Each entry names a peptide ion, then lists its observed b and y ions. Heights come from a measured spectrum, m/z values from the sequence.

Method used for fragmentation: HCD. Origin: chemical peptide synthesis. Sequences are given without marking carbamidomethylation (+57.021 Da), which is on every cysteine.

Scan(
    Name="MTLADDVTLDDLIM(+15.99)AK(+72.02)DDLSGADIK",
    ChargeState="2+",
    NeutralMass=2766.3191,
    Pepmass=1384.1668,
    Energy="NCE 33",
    mzs=[147.113, 233.095, 260.197, 346.180, 503.282, 532.244, 590.314, 703.398, 818.425, 933.452, 1133.568, 1204.606, 1351.641],
    intensities=[54, 51, 52, 46, 53, 42, 100, 73, 92, 89, 65, 89, 40],
    assignment=["y1", "b2", "y2", "b3", "y5", "b5", "y6", "y7", "y8", "y9", "y10", "y11", "y12"]
)

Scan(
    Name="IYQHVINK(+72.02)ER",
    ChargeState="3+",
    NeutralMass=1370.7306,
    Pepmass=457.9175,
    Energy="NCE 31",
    mzs=[175.119, 271.640, 277.155, 304.162, 484.270, 504.278, 542.272, 548.299, 618.321, 629.831, 641.341, 731.405, 830.473, 967.532],
    intensities=[100, 3, 3, 3, 37, 9, 6, 4, 29, 14, 5, 16, 17, 15],
    assignment=["y1", "b4²⁺", "b2", "y2", "y7²⁺", "y3", "b4", "y8²⁺", "y4", "y9²⁺", "b5", "y5", "y6", "y7"]
)

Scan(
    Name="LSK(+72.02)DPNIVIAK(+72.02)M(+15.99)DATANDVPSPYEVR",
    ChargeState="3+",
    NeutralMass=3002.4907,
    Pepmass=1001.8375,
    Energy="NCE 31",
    mzs=[175.119, 201.123, 274.187, 332.177, 401.239, 403.230, 424.219, 470.261, 473.753, 516.266, 526.803, 566.293, 588.288, 613.319, 662.380, 663.346, 674.331, 727.362, 750.378, 840.446, 847.431, 879.453, 939.515, 940.938, 946.499, 1029.507, 1032.999, 1052.599, 1061.526, 1079.041, 1082.533, 1123.636, 1175.569, 1219.610, 1244.623, 1246.606, 1323.752, 1347.654, 1418.691, 1470.787, 1533.718, 1656.851, 1680.753, 1757.899],
    intensities=[8, 2, 9, 4, 1, 4, 8, 2, 1, 14, 1, 1, 1, 1, 2, 9, 1, 6, 6, 19, 100, 1, 15, 3, 21, 1, 1, 11, 9, 1, 1, 4, 14, 1, 1, 10, 1, 10, 2, 1, 2, 1, 2, 1],
    assignment=["y1", "b2", "y2", "y5²⁺", "b3", "y3", "y7²⁺", "b8²⁺", "y8²⁺", "b4", "b9²⁺", "y4", "y10²⁺", "b5", "b11²⁺", "y5", "y12²⁺", "b6", "y6", "b7", "y7", "b15²⁺", "b8", "y16²⁺", "y8", "b18²⁺", "y18²⁺", "b9", "y9", "b19²⁺", "y19²⁺", "b10", "y10", "b22²⁺", "y22²⁺", "y11", "b11", "y12", "y13", "b12", "y14", "b14", "y15", "b15"]
)

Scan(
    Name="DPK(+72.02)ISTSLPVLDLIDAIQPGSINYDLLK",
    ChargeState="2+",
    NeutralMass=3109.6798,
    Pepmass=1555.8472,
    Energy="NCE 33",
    mzs=[147.113, 213.087, 260.197, 373.281, 413.203, 488.308, 526.287, 613.319, 651.371, 714.367, 765.414, 801.399, 878.498, 914.483, 932.519, 965.530, 1011.536, 1022.552, 1110.604, 1119.604, 1223.688, 1247.663, 1338.715, 1360.747, 1431.784, 1546.811, 1659.895, 1772.979, 1888.006],
    intensities=[2, 1, 3, 4, 100, 5, 33, 13, 3, 2, 10, 5, 4, 5, 1, 4, 1, 4, 1, 59, 1, 4, 1, 3, 5, 4, 1, 1, 1],
    assignment=["y1", "b2", "y2", "y3", "b3", "y4", "b4", "b5", "y5", "b6", "y6", "b7", "y7", "b8", "b17²⁺", "y8", "b9", "y9", "b10", "y10", "b11", "y11", "b12", "y12", "y13", "y14", "y15", "y16", "y17"]
)

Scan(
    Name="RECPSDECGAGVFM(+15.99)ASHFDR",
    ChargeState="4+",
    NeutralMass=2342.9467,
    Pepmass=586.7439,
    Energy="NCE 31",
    mzs=[175.119, 219.111, 221.107, 286.151, 287.640, 290.146, 342.820, 366.675, 437.214, 437.672, 513.727, 543.234, 563.261, 574.273, 591.772, 627.290, 630.266, 655.801, 661.305, 732.342, 874.336, 879.378, 1026.446, 1091.388, 1125.515, 1182.536, 1253.573, 1310.595],
    intensities=[82, 100, 2, 35, 4, 15, 1, 11, 21, 1, 98, 1, 15, 33, 37, 29, 8, 51, 46, 72, 1, 21, 33, 1, 1, 9, 1, 7],
    assignment=["y1", "y3²⁺", "y5³⁺", "b2", "y4²⁺", "y2", "y8³⁺", "y6²⁺", "y3", "b7²⁺", "y8²⁺", "b4", "y9²⁺", "y4", "y10²⁺", "y11²⁺", "b5", "y12²⁺", "y5", "y6", "b7", "y7", "y8", "b9", "y9", "y10", "y11", "y12"]
)

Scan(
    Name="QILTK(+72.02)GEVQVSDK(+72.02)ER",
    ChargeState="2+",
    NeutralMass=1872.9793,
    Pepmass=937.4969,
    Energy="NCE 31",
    mzs=[175.119, 242.150, 304.162, 355.234, 456.282, 504.278, 581.291, 619.305, 706.337, 760.384, 805.405, 816.926, 842.462, 850.441, 933.464, 1032.532, 1161.575, 1218.596, 1418.712, 1519.760, 1632.844],
    intensities=[34, 57, 4, 32, 15, 31, 5, 14, 41, 1, 49, 5, 2, 6, 44, 34, 15, 100, 22, 31, 14],
    assignment=["y1", "b2", "y2", "b3", "b4", "y3", "y9²⁺", "y4", "y5", "y12²⁺", "y6", "y13²⁺", "b7", "b14²⁺", "y7", "y8", "y9", "y10", "y11", "y12", "y13"]
)